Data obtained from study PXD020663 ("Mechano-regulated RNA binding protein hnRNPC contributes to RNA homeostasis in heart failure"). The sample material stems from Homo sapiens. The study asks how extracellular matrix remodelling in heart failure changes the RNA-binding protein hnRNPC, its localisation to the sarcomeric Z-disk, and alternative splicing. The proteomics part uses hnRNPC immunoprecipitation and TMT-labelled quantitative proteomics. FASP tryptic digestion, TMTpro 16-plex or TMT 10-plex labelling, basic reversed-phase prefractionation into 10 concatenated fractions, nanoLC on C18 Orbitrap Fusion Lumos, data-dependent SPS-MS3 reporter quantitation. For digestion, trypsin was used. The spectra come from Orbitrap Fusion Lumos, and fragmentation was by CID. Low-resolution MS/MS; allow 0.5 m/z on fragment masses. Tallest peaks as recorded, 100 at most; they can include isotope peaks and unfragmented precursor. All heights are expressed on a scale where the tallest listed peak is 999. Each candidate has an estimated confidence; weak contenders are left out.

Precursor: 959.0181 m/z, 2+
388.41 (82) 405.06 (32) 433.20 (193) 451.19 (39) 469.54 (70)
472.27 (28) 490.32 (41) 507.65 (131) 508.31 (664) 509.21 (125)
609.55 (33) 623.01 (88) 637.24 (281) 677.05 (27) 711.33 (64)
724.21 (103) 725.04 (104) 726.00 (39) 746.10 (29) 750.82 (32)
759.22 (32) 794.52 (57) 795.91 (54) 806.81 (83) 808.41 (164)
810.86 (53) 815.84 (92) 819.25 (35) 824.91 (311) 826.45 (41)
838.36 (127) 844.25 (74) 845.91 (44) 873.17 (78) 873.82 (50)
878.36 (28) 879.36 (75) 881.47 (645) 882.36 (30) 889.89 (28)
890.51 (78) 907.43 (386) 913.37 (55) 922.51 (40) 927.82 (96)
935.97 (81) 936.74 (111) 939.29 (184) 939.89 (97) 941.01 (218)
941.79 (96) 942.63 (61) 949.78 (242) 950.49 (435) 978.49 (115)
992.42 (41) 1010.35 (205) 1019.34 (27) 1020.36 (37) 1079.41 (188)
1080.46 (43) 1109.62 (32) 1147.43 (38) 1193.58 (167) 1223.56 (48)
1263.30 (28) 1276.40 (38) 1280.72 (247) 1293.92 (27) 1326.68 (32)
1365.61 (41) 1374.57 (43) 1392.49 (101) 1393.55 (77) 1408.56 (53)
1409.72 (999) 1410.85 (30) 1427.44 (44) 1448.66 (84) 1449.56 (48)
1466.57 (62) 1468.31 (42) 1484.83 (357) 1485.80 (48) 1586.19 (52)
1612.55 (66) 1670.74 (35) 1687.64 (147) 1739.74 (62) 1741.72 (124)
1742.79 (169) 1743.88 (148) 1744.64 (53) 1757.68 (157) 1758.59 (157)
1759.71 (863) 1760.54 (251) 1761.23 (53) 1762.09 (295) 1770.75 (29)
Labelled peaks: 451.19 = y1, 508.31 = y2, 724.21 = y4, 838.36 = y5, 939.29 = y6, 1010.35 = y7, 1109.62 = y8, 1223.56 = y9, 1280.72 = y10, 1484.83 = y12, 433.20 = b1, 637.24 = b3, 808.41 = b5, 907.43 = b6, 978.49 = b7, 1079.41 = b8, 1193.58 = b9, 1409.72 = b11, 922.51 = y6-NH3, 992.42 = y7-H2O, 472.27 = b2-H2O, 890.51 = b6-NH3, 1392.49 = b11-NH3, 1448.66 = b12-H2O, 949.78 = precursor-H2O 2+, 509.21 = y2 isotope, 1080.46 = b8 isotope, 1393.55 = b11-NH3 isotope, 1410.85 = b11 isotope, 1485.80 = y12 isotope
Likeliest peptide: (+304.21)-QGFGNVATNTDGK(+304.21)
Probability correct: 0.99
Calculated mass: 1916.0249 Da | Mass error: -1.7 ppm | Backbone bonds with an ion: 10 of 12 | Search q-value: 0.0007 | Protein match: Fibrinogen beta chain (FGB, P02675) | Location: 301-313 | Protein's organism: Homo sapiens | Measured neutral mass: 1916.022 Da